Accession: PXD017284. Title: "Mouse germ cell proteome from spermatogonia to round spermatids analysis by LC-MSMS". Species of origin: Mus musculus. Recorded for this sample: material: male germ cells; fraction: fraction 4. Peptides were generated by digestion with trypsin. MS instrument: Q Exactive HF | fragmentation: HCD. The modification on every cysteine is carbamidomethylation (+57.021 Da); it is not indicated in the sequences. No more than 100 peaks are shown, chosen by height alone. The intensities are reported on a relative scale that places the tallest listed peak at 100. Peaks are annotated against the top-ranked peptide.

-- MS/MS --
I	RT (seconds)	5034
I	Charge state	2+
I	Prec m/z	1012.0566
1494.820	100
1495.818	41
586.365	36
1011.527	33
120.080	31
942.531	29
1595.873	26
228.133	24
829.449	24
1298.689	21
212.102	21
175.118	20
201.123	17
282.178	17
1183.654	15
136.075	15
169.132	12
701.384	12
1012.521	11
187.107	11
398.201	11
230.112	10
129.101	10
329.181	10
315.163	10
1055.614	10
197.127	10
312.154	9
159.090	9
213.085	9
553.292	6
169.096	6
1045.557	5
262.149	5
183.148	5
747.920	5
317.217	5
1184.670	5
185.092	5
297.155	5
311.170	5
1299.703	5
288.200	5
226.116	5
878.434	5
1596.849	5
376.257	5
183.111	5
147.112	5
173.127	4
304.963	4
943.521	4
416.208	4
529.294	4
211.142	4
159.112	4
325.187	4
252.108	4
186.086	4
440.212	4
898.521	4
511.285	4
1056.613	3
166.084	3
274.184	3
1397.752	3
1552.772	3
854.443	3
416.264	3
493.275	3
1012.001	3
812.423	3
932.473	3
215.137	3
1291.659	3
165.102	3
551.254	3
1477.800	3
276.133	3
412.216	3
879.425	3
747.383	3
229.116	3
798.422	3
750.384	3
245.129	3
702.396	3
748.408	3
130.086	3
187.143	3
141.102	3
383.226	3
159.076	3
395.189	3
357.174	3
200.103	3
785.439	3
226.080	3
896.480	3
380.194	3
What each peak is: 175.118 (y1) | 288.200 (y2) | 416.264 (y3) | 586.365 (y5) | 701.384 (y6) | 829.449 (y7) | 942.531 (y8) | 1055.614 (y9) | 1183.654 (y10) | 1298.689 (y11) | 1397.752 (y12) | 1494.820 (y13) | 747.920 (y13^2) | 1595.873 (y14) | 201.123 (b2) | 529.294 (b5) | 812.423 (y7-NH3) | 1477.800 (y13-NH3) | 183.111 (b2-H2O) | 282.178 (b3-H2O) | 511.285 (b5-H2O) | 173.127 (a2) | 159.112 (SV-CO internal) | 169.096 (SV-H2O internal) | 169.132 (PV-CO internal) | 187.107 (SV internal) | 197.127 (PV internal) | 212.102 (QT-H2O internal) | 228.133 (VQ internal) | 230.112 (QT internal) | 297.155 (SVQ-H2O internal) | 311.170 (VQT-H2O internal) | 312.154 (PVD internal) | 315.163 (SVQ internal) | 329.181 (VQT internal) | 357.174 (DQL internal) | 416.208 (SVQT internal) | 440.212 (PVDQ internal) | 553.292 (PVDQL internal) | 1056.613 (y9 iso1) | 1299.703 (y11 iso1) | 1495.818 (y13 iso1)
Candidate sequences: {"ISVQTPVDQLLQDGLQLR": 0.95}
Mods: none
Molecular formula: C88H151N25O29
Precursor error: -6.1 ppm
Matched intensity: 65%
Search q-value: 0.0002
From protein: Myotubularin-related protein 5 (Sbf1, Q6ZPE2)
Species: Mus musculus
Precursor neutral mass: 2022.099 Da